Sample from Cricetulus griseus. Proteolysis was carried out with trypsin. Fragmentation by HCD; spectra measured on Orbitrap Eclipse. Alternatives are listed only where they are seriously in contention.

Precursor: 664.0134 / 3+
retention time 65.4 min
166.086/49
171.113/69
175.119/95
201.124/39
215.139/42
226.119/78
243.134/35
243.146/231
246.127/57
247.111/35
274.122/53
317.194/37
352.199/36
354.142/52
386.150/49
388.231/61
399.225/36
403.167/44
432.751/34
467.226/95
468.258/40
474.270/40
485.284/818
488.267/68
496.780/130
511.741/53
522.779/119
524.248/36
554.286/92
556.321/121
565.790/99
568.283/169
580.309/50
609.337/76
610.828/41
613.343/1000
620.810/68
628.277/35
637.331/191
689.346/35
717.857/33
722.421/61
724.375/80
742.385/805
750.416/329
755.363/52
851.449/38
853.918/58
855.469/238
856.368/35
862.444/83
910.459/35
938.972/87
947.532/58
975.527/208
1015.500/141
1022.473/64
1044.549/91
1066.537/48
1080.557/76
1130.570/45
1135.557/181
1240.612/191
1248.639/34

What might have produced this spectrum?
LGIDTHLPQC[+57.0215]LEGAPAAAR (prob. 99%)

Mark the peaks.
[(171.113, "b2"), (175.119, "y1"), (215.139, "internal-LE-CO"), (226.119, "internal-PQ"), (243.134, "internal-LE"), (243.146, "y5++"), (246.127, "internal-C[+57.0215]L-CO"), (274.122, "internal-C[+57.0215]L"), (317.194, "y3"), (352.199, "internal-THL"), (354.142, "internal-DTH"), (386.150, "internal-PQC[+57.0215]"), (388.231, "y4"), (399.225, "b4"), (403.167, "internal-C[+57.0215]LE"), (467.226, "internal-IDTH"), (468.258, "y5-NH3"), (485.284, "y5"), (488.267, "b9++"), (556.321, "y6"), (568.283, "b10++"), (609.337, "a6"), (613.343, "y7"), (620.810, "y12++"), (628.277, "internal-PQC[+57.0215]LE"), (637.331, "b6"), (689.346, "b12++"), (717.857, "b13++"), (722.421, "a7"), (724.375, "y8-H2O"), (742.385, "y8"), (750.416, "b7"), (853.918, "y16++"), (855.469, "y9"), (910.459, "y17++"), (938.972, "y18++"), (947.532, "a9"), (975.527, "b9"), (1015.500, "y10"), (1135.557, "b10"), (1240.612, "y12"), (1248.639, "b11")]

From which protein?
ubiquitinyl hydrolase 1 (Usp36, A0A8C2MV67), residues 821 to 839.

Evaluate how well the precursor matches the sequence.
Compared with the calculated m/z (664.0107), the error amounts to +4.1 ppm.

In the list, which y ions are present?
y1, y3, y4, y5, y6, y7, y8, y9, y10, y12, y16, y17 and y18.